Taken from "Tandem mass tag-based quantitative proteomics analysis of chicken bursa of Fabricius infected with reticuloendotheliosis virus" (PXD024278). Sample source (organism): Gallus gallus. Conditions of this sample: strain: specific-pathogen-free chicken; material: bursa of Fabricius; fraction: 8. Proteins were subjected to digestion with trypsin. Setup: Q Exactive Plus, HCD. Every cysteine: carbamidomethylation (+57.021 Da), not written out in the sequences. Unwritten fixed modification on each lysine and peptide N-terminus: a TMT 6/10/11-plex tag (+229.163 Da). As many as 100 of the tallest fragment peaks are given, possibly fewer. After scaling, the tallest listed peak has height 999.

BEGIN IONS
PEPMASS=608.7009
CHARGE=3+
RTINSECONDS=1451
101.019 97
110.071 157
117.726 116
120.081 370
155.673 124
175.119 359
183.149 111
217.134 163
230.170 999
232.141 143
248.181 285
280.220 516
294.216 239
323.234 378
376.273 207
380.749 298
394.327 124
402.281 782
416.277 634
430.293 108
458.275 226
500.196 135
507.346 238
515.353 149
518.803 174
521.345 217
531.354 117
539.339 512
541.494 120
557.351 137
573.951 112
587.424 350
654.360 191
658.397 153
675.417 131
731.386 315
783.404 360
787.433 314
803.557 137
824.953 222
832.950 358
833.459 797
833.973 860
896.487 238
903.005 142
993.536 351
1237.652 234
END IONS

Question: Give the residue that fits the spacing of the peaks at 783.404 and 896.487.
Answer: Observed 113.083, residue mass 113.084, matched to leucine or isoleucine (L/I).

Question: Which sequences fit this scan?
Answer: {"KPFPLEDYK": "99%"}

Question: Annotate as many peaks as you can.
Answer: 120.081 (immonium F), 230.170 (intact tag), 294.216 (b1++), 376.273 (y1), 416.277 (b3++), 521.345 (b5++), 539.339 (y2), 587.424 (b1), 654.360 (y3), 783.404 (y4), 803.557 (a3), 896.487 (y5), 993.536 (y6), 1237.652 (y8)

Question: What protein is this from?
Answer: Nucleolar complex protein 3 homolog (NOC3L, A0A8V0Z576), residues 60 to 68 (not unique: other genes encoding it, 1).